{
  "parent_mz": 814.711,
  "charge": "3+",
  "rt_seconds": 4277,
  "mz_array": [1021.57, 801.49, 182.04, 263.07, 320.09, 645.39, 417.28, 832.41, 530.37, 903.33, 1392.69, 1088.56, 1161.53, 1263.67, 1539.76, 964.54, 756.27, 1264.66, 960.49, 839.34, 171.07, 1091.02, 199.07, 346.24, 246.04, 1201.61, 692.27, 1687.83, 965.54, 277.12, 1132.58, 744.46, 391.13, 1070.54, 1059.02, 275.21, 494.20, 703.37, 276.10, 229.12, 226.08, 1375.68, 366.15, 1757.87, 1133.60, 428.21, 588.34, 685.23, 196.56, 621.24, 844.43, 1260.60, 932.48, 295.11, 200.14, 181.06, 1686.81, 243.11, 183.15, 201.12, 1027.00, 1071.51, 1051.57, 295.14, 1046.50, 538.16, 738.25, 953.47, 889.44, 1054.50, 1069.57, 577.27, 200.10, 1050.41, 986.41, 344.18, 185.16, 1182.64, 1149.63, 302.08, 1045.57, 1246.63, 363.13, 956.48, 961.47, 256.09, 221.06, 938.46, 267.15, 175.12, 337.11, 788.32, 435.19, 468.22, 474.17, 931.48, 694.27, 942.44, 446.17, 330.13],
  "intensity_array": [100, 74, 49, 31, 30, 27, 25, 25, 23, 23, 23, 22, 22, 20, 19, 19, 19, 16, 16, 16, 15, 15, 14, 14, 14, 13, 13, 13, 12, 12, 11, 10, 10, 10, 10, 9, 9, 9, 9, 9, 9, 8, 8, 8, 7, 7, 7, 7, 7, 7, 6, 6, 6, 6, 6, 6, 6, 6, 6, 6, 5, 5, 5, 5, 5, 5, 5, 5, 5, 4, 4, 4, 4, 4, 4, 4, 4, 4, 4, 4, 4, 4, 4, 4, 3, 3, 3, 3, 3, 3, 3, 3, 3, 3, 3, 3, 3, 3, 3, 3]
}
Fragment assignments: 275.21 (y2 +KK), 346.24 (y3 +A), 417.28 (y4 +A), 530.37 (y5 +I), 645.39 (y6 +D), 744.46 (y7 +V), 801.49 (y8 +G), 964.54 (y9 +Y), 1021.57 (y10 +G), 1149.63 (y11 +Q), 1263.67 (y12 +N), 1392.69 (y13 +E), 1539.76 (y14 +F), 1757.87 (y16 +AF), 263.07 (b2 +DM(+15.99)), 320.09 (b3 +G), 391.13 (b4 +A), 538.16 (b5 +M(+15.99)), 685.23 (b6 +F), 756.27 (b7 +A), 903.33 (b8 +F), 1050.41 (b9 +F), 1246.63 (y12-NH3), 1375.68 (y13-NH3), 199.07 (b2-CH4SO), 256.09 (b3-CH4SO), 302.08 (b3-H2O), 474.17 (b5-CH4SO), 621.24 (b6-CH4SO), 692.27 (b7-CH4SO), 738.25 (b7-H2O), 839.34 (b8-CH4SO), 986.41 (b9-CH4SO), 363.13 (a4), 200.14 (AK internal), 201.12 (DI-CO internal), 229.12 (DI internal), 243.11 (NQ internal), 267.15 (FF-CO internal), 276.10 (M(+15.99)GA internal), 277.12 (FE internal), 295.11 (M(+15.99)F internal), 295.14 (FF internal), 366.15 (AM(+15.99)F internal), 435.19 (YGVD internal)
Proposed peptide: DM(+15.99)GAM(+15.99)FAFFENQGYGVDIAAKK
Est. probability: 0.99
Bond coverage: 19 of 21 | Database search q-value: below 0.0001 | Organism: Sordaria macrospora | Neutral mass: 2441.111 Da

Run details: Organism: Sordaria macrospora. Sample details: strain: R19027 (wild type); genotype: wild type; genome: PRJNA391581; material: mycelium; time: 7 days; medium: BMM liquid medium; method: trypsin digestion, pH 8. For digestion, trypsin was used.